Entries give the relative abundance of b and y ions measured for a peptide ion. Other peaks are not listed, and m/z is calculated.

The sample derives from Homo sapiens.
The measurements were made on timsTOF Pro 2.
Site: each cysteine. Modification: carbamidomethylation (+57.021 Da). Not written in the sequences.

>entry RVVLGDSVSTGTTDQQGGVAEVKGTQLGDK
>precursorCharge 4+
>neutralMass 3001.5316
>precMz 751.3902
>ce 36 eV
mass RA assignment
432.25 67 y4
468.33 100 b4
640.38 54 b6
651.36 85 y13^2+
727.41 73 b7
826.48 96 b8
846.47 57 y8
913.51 75 b9
915.96 55 y18^2+
945.54 23 y9
1045.52 85 y21^2+
1089.04 99 y22^2+
1244.68 25 y12

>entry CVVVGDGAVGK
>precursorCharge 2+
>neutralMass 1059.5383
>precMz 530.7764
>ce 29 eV
mass RA assignment
204.13 4 y2
260.11 17 b2
303.20 7 y3
359.17 44 b3
374.24 5 y4
431.26 13 y5
458.24 4 b4
515.26 6 b5
546.29 17 y6
603.31 65 y7
687.31 7 b7
702.38 83 y8
758.35 6 b8
801.45 100 y9
857.42 6 b9
900.51 16 y10

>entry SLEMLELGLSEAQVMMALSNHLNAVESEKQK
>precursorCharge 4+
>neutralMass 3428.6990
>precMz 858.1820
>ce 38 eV
mass RA assignment
330.17 73 b3
461.21 68 b4
573.31 73 y10^2+
574.29 87 b5
703.33 37 b6
742.38 73 y13^2+
748.38 26 y6
798.92 60 y14^2+
816.42 47 b7
834.44 100 y15^2+
847.45 80 y7
873.44 59 b8
899.96 93 y16^2+
918.49 34 y8
965.48 74 y17^2+
986.52 13 b9
1015.01 44 y18^2+
1032.53 21 y9
1073.55 41 b10
1079.04 40 y19^2+
1114.56 93 y20^2+
1222.60 62 y22^2+
1279.14 51 y23^2+
1282.68 13 y11
1307.65 65 y24^2+
1401.69 80 b13
1483.75 39 y13
1631.80 36 b15

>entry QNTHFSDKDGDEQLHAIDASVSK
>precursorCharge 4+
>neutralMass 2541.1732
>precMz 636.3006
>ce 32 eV
mass RA assignment
344.16 43 b3
479.72 78 b8^2+
481.22 27 b4
491.28 8 y5
520.79 80 y10^2+
537.24 86 b9^2+
606.31 100 y6
628.28 92 b5
719.39 74 y7
735.37 66 y14^2+
790.43 97 y8
792.88 77 y15^2+
856.93 67 y16^2+
914.44 53 y17^2+
927.49 21 y9
957.96 68 y18^2+
958.44 85 b8
1040.57 46 y10
1105.49 92 b20^2+

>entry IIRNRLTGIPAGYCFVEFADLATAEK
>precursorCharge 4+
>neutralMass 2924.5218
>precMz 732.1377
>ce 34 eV
mass RA assignment
276.16 60 y2
383.28 35 b3
448.24 57 y4
462.79 81 b8^2+
483.25 42 y9^2+
519.28 40 y5
603.38 67 b11^2+
631.89 61 b12^2+
632.36 50 y6
670.84 89 y12^2+
713.42 65 b13^2+
747.39 81 y7
793.44 70 b14^2+
818.43 34 y8
866.97 67 b15^2+
916.50 100 b16^2+
965.49 67 y9
981.02 61 b17^2+
1054.56 50 b18^2+
1080.52 32 y20^2+
1094.54 33 y10
1147.59 48 b20^2+
1193.60 38 y11
1340.67 11 y12

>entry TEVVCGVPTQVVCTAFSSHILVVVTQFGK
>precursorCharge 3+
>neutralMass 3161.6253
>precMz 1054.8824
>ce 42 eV
mass RA assignment
231.10 70 b2
330.17 55 b3
429.23 52 b4
580.31 39 y5
589.27 46 b5
620.87 98 y11^2+
646.29 15 b6
679.38 56 y6
745.35 100 b7
778.45 39 y7
947.50 26 y17^2+
990.60 48 y9
1030.48 60 b19^2+
1193.10 75 b22^2+
1209.65 49 y22^2+
1259.18 25 y23^2+
1367.71 78 y25^2+

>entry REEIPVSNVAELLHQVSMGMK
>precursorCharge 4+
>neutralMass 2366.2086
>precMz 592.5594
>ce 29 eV
mass RA assignment
278.15 24 y2
313.17 50 b5^2+
335.17 32 y3
406.22 19 b7^2+
415.19 58 b3
459.22 46 y8^2+
466.22 17 y4
512.77 27 b9^2+
515.76 3 y9^2+
528.28 100 b4
553.25 19 y5
572.30 30 y10^2+
625.33 23 b5
636.83 23 y11^2+
652.32 33 y6
672.34 37 y12^2+
721.88 35 y13^2+
724.40 43 b6
778.90 23 y14^2+
780.37 22 y7
794.43 21 b14^2+
811.43 24 b7
822.42 13 y15^2+
871.95 40 y16^2+
907.99 34 b16^2+
917.43 15 y8
920.48 33 y17^2+
925.47 16 b8
1030.52 17 y9
1272.64 10 y11
1343.68 17 y12
1442.75 21 y13
1556.79 7 y14

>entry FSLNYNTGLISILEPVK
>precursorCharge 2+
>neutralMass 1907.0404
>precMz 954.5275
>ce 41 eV
mass RA assignment
235.11 51 b2
343.23 100 y3
462.23 36 b4
472.28 44 y4
585.36 13 y5
625.30 49 b5
698.44 22 y6
739.34 48 b6
785.48 54 y7
840.39 10 b7
898.56 52 y8
1010.49 39 b9
1011.64 38 y9
1068.67 24 y10
1123.58 37 b10
1169.71 32 y11
1283.76 26 y12
1323.69 28 b12
1446.82 24 y13

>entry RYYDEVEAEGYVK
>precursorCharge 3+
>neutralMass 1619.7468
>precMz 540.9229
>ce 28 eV
mass RA assignment
246.18 33 y2
320.17 60 b2
409.24 27 y3
466.27 23 y4
478.21 36 b7^2+
483.24 47 b3
595.31 35 y5
598.26 75 b4
666.35 45 y6
727.30 100 b5
795.39 90 y7
826.37 47 b6
894.46 37 y8
955.42 23 b7
1023.50 20 y9
1026.45 18 b8

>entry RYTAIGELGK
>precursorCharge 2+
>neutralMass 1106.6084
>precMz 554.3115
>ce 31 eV
mass RA assignment
317.22 71 y3
492.26 66 b4
605.34 53 b5
662.36 34 b6
788.45 60 y8
791.40 75 b7
904.49 100 b8
951.51 46 y9
961.51 55 b9

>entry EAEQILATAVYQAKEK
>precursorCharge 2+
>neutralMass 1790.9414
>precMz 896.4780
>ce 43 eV
mass RA assignment
276.16 68 y2
458.19 49 b4
475.29 35 y4
571.27 51 b5
603.35 37 y5
684.36 100 b6
755.39 32 b7
766.41 49 y6
856.44 24 b8
865.48 24 y7
936.51 45 y8
1026.55 21 b10
1037.56 21 y9
1108.60 58 y10
1189.61 19 b11
1221.68 5 y11
1334.77 42 y12
1462.83 20 y13

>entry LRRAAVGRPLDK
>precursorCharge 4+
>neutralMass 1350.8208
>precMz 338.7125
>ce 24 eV
mass RA assignment
270.19 96 b2
343.20 46 y6^2+
375.22 100 y3
685.40 78 y6
784.47 36 y7

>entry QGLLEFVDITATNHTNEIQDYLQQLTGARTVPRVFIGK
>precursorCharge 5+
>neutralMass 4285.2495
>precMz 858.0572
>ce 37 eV
mass RA assignment
299.17 63 b3
412.26 100 b4
541.30 58 b5
688.37 59 b6
701.42 65 y13^2+
757.96 60 y14^2+
770.39 42 b14^2+
787.43 44 b7
816.51 94 y7
820.92 27 b15^2+
821.99 41 y15^2+
877.94 45 b16^2+
886.02 65 y16^2+
902.46 66 b8
942.46 76 b17^2+
942.56 65 y17^2+
1015.55 44 b9
1081.61 69 y19^2+
1120.55 43 b20^2+
1145.64 82 y20^2+
1187.63 55 b11